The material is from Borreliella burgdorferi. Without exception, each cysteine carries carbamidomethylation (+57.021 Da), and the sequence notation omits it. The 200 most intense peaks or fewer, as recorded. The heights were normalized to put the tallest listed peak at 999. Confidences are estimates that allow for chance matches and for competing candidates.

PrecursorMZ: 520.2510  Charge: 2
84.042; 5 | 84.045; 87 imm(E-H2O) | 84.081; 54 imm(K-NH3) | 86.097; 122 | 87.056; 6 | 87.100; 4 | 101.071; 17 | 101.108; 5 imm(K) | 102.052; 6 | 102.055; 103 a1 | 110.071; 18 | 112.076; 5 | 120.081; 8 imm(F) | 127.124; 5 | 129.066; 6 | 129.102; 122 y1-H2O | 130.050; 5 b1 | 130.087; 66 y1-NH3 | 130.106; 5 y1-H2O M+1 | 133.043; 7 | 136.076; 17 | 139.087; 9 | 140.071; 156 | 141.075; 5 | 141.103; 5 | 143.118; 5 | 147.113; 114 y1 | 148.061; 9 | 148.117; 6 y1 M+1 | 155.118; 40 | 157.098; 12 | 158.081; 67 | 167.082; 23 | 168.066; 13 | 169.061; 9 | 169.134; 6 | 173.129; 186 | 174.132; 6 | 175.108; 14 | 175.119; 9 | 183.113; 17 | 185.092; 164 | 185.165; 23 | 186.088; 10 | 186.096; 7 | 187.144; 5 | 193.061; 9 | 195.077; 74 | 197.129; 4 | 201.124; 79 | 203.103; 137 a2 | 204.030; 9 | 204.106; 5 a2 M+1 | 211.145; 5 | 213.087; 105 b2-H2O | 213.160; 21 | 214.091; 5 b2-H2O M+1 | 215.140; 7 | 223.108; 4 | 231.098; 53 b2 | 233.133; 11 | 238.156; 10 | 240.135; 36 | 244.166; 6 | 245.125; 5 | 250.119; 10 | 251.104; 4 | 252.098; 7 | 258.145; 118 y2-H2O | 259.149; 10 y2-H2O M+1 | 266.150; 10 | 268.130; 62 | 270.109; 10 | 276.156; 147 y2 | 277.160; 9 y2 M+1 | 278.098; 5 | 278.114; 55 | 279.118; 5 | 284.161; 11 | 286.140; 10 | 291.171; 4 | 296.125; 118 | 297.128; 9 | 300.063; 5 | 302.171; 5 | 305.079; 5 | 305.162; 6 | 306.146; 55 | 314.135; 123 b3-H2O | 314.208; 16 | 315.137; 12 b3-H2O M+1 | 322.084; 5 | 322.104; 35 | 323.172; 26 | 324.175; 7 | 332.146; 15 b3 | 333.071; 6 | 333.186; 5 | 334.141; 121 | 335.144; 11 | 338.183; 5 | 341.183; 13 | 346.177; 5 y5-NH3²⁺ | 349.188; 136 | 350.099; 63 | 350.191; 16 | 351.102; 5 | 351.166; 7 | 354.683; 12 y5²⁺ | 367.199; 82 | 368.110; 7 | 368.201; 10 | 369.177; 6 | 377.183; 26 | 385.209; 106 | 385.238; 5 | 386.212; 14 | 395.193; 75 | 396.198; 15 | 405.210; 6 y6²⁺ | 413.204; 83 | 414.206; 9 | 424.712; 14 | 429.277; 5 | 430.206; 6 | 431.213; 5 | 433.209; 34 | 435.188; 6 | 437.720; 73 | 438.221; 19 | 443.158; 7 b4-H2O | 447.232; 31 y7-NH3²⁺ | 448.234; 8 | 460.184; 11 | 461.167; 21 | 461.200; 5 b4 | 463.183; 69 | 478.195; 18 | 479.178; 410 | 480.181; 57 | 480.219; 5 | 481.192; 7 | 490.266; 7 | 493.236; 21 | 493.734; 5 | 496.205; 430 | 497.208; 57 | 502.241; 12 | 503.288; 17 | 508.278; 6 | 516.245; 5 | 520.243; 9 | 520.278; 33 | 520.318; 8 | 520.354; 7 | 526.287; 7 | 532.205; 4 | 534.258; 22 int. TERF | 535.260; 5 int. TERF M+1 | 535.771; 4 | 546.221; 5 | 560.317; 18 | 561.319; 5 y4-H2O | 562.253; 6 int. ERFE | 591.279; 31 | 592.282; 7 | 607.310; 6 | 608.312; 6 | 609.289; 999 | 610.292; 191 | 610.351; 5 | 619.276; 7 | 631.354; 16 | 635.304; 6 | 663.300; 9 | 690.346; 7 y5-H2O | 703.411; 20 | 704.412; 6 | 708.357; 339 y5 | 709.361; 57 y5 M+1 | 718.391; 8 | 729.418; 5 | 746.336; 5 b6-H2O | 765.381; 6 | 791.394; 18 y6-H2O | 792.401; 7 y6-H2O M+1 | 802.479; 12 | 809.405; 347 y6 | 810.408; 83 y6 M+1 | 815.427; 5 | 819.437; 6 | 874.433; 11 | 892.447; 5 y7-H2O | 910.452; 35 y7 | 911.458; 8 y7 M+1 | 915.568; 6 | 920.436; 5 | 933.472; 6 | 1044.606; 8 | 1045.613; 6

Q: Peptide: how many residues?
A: Residues: 8.

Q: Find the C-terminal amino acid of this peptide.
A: It is lysine (K).

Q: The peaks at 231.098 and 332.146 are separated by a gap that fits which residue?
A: It works out to 101.048, which fits threonine (T) (residue mass 101.048).

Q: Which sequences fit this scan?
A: [Acetyl]-STTERFEK
P(correct): 0.90

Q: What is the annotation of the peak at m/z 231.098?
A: The ion observed at m/z 231.098 is b2. It represents the first 2 residues (ST), charge 1+.

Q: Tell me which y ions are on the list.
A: y1, y2, y5, y6 and y7.

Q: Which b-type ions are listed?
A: b1, b2, b3 and b4.

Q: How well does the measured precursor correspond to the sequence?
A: m/z (calc) = 520.2564; error = -10.3 ppm.